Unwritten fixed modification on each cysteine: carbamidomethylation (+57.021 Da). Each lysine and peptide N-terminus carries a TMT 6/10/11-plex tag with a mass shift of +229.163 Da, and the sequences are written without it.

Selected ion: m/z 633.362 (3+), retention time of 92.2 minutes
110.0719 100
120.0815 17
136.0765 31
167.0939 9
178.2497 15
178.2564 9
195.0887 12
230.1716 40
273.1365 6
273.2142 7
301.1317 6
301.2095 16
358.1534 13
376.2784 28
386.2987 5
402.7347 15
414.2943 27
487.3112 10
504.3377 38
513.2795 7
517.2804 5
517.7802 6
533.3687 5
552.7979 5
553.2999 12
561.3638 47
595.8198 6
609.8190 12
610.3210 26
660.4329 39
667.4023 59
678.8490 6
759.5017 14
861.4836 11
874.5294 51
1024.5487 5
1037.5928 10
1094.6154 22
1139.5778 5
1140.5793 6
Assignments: 110.0719 = immonium H | 120.0815 = immonium F | 136.0765 = immonium Y | 167.0939 = internal GH-CO | 195.0887 = internal GH | 230.1716 = tag ion | 273.1365 = internal HY-CO | 273.2142 = a(1) | 301.1317 = internal HY | 301.2095 = b(1) | 358.1534 = internal YGH | 376.2784 = y(1) | 386.2987 = a(2) | 402.7347 = y(4)²⁺ | 414.2943 = b(2) | 487.3112 = y(2)-NH3 | 504.3377 = y(2) | 533.3687 = a(3) | 561.3638 = b(3) | 660.4329 = b(4) | 667.4023 = y(3) | 759.5017 = b(5) | 861.4836 = y(5) | 874.5294 = b(6) | 1024.5487 = y(6) | 1037.5928 = b(7) | 1094.6154 = b(8) | 1139.5778 = y(7) | 1140.5793 = y(7) M+1
Candidate sequences:
  ALFVVDYGHYQK	near certain, 99%
Molecular formula: C85[13C]8H138N18[15N]2O22 | Calculated monoisotopic mass: 1897.0504 Da | Intensity explained: 86% | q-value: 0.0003 | Source protein: Metallophosphoesterase (Dhaf_3376, B8G2P4) | Residues: 336-347 | Precursor neutral mass: 1897.064 Da | Peptide ends: one end was not made by the enzyme

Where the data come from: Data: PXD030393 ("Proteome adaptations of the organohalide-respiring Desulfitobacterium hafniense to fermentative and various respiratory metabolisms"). Sample from Desulfitobacterium hafniense DCB-2. Recorded for this sample: strain: DCB-2; material: cells; extract: OFF-Gel peptide fraction; fraction: 09. Proteins were proteolysed with trypsin. Mass spectrometer: Orbitrap Fusion Lumos. Fragmentation method: HCD.